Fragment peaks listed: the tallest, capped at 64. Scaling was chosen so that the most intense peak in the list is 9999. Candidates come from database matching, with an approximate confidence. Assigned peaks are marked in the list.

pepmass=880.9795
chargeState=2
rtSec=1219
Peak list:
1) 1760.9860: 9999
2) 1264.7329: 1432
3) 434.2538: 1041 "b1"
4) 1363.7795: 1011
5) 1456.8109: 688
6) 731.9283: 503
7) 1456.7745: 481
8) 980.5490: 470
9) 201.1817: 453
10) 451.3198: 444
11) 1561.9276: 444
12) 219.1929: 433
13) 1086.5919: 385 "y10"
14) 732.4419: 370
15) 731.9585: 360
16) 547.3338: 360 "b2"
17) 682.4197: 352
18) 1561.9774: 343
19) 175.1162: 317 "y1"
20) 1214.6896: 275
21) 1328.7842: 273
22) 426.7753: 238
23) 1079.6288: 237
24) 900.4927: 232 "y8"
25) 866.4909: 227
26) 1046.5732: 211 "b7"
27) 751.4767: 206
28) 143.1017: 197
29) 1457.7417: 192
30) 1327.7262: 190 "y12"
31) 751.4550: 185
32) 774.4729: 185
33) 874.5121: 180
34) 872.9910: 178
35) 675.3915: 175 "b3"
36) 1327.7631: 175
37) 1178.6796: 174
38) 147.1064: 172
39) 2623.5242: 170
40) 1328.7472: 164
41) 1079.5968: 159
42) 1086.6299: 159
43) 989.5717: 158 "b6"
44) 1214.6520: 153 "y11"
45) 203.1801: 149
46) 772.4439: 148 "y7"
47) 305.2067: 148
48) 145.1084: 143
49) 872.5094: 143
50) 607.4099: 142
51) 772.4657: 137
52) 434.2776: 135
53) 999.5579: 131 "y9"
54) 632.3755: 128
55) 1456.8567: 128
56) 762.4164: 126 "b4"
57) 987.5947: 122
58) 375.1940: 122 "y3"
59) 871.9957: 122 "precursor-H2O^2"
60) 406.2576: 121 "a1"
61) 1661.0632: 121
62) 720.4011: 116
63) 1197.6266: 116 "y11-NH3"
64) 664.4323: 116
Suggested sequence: (itraq8)-ELQSVQGQLVAER
Reliability: firm, 99%
Molecular formula: C68[13C]7H129N22[15N]O25
Error: -16.5 ppm
Cleavages seen: 9 of 12
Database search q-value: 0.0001
Order not shown by the fragments: Q8-V10, A11-E12
Likely co-fragmented peptide: (itraq8)-K(itraq8)DSPLDVVVVNDSGGVK(itraq8) [z=3] - y1 451.3198, y3 607.4099, y5 751.4550, y6 866.4909, y8 1079.5968, b6 1264.7329, b9 1561.9276

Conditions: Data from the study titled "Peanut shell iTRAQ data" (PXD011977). Taxon: Arachis hypogaea. Protease used: trypsin. Instrument: TripleTOF 5600.